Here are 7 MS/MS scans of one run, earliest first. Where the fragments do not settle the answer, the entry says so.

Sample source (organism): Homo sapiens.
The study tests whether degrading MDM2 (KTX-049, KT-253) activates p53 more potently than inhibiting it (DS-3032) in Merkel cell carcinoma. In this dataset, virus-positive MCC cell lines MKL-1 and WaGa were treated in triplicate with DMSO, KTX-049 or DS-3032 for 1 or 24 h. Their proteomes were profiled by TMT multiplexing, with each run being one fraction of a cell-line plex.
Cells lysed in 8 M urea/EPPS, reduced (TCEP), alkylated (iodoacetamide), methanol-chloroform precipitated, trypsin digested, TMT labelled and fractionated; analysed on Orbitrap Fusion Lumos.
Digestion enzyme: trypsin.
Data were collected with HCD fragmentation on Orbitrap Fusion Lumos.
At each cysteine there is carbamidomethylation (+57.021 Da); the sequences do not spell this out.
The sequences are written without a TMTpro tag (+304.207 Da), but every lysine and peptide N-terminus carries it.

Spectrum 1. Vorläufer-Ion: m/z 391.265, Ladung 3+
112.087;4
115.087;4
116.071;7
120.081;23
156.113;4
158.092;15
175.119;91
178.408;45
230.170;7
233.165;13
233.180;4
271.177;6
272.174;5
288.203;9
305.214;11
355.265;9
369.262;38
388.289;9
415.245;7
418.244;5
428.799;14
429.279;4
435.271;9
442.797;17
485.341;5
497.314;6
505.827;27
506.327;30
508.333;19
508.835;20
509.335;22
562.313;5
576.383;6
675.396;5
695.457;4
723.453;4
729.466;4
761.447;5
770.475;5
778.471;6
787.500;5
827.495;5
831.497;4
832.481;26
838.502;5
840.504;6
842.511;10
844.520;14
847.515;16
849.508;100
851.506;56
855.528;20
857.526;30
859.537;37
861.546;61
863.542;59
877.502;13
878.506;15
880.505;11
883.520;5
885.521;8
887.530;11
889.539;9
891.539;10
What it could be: unidentified

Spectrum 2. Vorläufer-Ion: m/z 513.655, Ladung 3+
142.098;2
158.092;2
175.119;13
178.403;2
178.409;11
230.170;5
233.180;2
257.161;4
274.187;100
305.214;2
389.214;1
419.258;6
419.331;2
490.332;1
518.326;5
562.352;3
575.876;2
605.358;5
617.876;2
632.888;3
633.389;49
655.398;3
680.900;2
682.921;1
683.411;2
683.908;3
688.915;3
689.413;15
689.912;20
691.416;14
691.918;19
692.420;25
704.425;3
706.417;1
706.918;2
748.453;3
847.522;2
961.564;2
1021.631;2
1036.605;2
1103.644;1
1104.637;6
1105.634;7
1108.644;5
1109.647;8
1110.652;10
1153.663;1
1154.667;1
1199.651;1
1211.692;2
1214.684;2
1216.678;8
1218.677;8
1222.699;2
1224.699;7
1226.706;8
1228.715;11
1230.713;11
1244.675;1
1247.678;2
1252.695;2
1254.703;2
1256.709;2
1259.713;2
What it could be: {"NVSVKDIR": "70%"}
Fragment assignments: y1 = 175.119, y6 = 1021.631, b1 = 419.258, b2 = 518.326, b3 = 605.358, b4 = 704.425, b7++ = 682.921, y1-NH3 = 158.092, a2 = 490.332, cleaved tag = 305.214

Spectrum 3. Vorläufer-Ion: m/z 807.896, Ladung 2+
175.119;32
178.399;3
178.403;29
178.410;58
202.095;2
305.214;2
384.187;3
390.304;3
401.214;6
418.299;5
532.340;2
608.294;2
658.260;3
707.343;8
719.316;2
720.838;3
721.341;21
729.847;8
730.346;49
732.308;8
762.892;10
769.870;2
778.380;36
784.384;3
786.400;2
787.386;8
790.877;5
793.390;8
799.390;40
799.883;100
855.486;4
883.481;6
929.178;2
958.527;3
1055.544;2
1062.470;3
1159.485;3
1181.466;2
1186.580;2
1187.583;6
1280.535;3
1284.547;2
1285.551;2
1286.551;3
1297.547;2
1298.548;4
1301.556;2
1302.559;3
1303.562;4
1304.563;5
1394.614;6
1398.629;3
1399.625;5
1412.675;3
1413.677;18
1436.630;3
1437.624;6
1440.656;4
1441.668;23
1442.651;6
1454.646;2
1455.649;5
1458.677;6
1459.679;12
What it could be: unknown

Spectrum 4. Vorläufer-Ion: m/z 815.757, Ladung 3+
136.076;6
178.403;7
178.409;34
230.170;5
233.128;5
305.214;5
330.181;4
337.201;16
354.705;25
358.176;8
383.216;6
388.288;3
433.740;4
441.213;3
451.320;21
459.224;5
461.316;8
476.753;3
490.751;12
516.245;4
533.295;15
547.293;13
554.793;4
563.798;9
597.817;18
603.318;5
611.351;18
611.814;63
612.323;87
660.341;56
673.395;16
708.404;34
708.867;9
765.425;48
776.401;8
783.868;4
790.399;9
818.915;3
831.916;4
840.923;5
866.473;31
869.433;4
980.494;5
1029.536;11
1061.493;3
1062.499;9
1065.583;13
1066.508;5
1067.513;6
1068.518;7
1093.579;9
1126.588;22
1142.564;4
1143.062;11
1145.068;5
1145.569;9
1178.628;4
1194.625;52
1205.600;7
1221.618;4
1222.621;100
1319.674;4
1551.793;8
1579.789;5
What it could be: not identified

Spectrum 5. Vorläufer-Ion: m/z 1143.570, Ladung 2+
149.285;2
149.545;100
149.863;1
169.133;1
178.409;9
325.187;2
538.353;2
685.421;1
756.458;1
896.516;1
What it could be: not identified

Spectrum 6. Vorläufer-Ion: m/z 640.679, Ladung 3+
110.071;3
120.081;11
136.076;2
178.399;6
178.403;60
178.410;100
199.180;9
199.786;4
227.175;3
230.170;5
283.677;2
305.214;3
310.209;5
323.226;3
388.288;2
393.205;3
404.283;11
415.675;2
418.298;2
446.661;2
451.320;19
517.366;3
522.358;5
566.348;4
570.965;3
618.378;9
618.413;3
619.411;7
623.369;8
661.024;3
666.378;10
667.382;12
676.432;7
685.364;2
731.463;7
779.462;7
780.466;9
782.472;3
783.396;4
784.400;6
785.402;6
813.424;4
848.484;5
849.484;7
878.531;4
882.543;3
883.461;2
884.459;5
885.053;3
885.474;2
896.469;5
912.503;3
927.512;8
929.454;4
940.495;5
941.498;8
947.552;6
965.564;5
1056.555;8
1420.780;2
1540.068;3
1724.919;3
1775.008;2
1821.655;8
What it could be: {"VFDLCVVCGDK": "90%"}
Fragment assignments: y1 = 451.320, y2 = 566.348, y2++ = 283.677, y3 = 623.369, y4 = 783.396, b1 = 404.283, b3 = 666.378, b4 = 779.462, imm. F = 120.081, cleaved tag = 305.214

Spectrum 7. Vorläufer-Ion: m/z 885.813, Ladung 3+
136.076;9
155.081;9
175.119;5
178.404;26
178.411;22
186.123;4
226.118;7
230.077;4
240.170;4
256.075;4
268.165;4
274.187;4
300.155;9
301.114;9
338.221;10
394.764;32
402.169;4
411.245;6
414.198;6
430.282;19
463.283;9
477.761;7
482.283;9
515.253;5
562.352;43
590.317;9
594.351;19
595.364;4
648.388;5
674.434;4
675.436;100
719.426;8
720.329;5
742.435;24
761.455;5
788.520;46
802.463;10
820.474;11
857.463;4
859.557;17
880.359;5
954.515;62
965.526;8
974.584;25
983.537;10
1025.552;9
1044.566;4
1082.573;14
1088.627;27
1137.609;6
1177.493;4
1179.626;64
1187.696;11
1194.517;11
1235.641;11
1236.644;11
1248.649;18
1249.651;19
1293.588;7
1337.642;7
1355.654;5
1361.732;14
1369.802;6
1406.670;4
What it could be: unassigned